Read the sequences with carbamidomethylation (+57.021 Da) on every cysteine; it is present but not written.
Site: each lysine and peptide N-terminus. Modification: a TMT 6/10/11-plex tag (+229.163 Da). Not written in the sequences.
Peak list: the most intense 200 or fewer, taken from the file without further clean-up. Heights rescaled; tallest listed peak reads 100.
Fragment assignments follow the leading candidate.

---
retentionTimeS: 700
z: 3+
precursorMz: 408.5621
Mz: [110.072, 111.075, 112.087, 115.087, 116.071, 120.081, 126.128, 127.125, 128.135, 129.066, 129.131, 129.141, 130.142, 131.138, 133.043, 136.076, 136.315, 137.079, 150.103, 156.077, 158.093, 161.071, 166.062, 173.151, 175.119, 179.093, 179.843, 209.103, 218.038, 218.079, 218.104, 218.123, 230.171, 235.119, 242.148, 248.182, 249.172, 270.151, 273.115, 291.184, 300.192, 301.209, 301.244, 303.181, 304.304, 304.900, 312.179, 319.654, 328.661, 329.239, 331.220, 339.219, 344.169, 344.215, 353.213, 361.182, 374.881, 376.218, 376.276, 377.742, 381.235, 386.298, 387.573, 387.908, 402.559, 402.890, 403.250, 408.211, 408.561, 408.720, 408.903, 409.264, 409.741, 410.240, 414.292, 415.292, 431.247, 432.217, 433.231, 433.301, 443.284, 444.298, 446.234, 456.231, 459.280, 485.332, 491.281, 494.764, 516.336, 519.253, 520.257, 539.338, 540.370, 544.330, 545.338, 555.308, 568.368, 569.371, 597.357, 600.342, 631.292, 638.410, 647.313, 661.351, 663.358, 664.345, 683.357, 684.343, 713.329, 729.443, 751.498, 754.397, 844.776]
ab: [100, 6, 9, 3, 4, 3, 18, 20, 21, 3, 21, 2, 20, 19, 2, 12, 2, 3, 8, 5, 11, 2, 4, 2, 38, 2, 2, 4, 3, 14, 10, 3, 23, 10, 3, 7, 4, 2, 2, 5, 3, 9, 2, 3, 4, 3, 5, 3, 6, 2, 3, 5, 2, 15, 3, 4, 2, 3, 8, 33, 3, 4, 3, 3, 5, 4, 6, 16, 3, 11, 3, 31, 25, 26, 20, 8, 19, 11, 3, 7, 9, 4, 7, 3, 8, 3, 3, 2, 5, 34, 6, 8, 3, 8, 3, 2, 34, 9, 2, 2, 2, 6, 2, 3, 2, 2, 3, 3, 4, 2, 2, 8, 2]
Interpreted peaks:
immonium H 110.07
immonium H isotope 111.08
immonium R-NH3 112.09
reporter ion 126.13
reporter ion 127.13
reporter ion 128.14
reporter ion 129.13
reporter ion 129.14
reporter ion 130.14
reporter ion 131.14
y1-NH3 158.09
y1 175.12
whole tag 230.17
y2-NH3 273.12
b1 301.21
y6-H2O++ 319.65
y6++ 328.66
b5-H2O++ 344.22
b5++ 353.21
y3 361.18
a2 386.30
prec-H2O+++ 402.56
prec-H2O+++ isotope 402.89
prec+++ 408.56
b2 414.29
b2 isotope 415.29
y4 432.22
y5 519.25
y5 isotope 520.26
a4 540.37
b4 568.37
b4 isotope 569.37
y7 713.33
Rank 1: ALPGHSAADR (prob. 99%)
Modified residues: only the fixed ones
Elemental formula: C49[13C]4H87N16[15N]O16
Explained intensity: 51%
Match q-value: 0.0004
Source protein: SH3 domain containing 19 (Sh3d19, A0A8I6A086)
Position in protein: 30-39
Measured neutral mass: 1222.664 Da
Residues the ladder does not order: A8-D9
Apparently also in the isolation window: GGSLPPHAQVHGSR (4+, m/z 407.98): b3 431.25, y4 456.23, b4 544.33, y6 683.36, y7 754.40

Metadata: The origin of the sample is Rattus norvegicus. Sample conditions: material: adenohypophysis; multiplexed conditions: negative control and GnRH (gonadorelin) treated. Digested with trypsin. The spectra come from Q Exactive HF, and fragmentation was by HCD.